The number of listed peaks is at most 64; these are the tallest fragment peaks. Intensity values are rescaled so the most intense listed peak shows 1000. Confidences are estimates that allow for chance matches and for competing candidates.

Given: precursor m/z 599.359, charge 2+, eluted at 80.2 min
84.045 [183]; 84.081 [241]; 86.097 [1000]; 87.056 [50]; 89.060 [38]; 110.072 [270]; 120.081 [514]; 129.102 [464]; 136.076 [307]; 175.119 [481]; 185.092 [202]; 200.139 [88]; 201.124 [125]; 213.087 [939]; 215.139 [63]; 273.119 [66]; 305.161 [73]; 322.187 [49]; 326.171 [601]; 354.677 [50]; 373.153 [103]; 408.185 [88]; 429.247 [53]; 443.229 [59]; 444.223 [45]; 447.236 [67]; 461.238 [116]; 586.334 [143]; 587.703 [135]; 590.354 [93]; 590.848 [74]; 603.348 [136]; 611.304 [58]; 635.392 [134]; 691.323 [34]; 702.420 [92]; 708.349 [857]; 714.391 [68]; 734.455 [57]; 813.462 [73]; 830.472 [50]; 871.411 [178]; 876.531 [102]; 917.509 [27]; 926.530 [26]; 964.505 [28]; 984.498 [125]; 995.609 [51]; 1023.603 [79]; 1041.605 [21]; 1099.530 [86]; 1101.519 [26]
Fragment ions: 84.05 a1, 86.10 Imm-L/I, 120.08 Imm-F, 175.12 y1, 305.16 y2-NH3, 322.19 y2, 447.24 b4-NH3, 590.35 p-H2O++, 590.85 p-NH3++, 635.39 y5, 734.46 y6, 876.53 b8, 995.61 a9, 1023.60 b9
Peptide: (-17.03)-QPVRVLSLFR (prob. 90%)
PTMs: cyclisation to pyroglutamate on the N-terminus
Monoisotopic mass: 1196.7030 Da
Share of listed intensity explained: 33%
Backbone bonds with an ion: 4 of 9
Source protein: DNA (cytosine-5)-methyltransferase 3-like (Dnmt3l, Q9CWR8)
Protein positions: 222-231
Measured neutral mass: 1196.703 Da

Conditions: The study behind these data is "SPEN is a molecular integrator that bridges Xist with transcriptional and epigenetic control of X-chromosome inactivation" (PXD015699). The sample was taken from Mus musculus. The proteins underwent trypsin digestion. Acquired on Q Exactive HF-X with HCD.